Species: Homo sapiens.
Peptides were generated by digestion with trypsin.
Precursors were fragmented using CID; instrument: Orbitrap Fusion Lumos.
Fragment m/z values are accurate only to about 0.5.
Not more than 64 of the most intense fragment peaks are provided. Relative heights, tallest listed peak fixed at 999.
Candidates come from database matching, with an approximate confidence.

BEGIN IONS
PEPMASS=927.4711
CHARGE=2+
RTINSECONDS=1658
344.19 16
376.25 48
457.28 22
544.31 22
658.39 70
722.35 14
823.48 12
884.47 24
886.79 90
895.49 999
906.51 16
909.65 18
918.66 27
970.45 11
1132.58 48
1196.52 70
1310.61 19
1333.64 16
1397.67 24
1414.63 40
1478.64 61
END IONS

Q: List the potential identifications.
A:
1. (+229.16)-NLSNPEM(+15.99)TSGSDK(+229.16) | 0.99

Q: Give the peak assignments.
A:
658.39 b4
1196.52 y9
1478.64 b12
376.25 y1
1132.58 b8
918.66 precursor-H2O++
1397.67 y11
884.47 b6
457.28 b2
544.31 b3
1310.61 y10
344.19 b1
722.35 y5
970.45 y7

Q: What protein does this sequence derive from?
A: NF-kappa-B-repressing factor (NKRF, O15226), residues 184 to 196.

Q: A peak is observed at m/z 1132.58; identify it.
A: The annotation at m/z 1132.58 is b8, which stands for the first 8 residues (NLSNPEMT), charge 1+.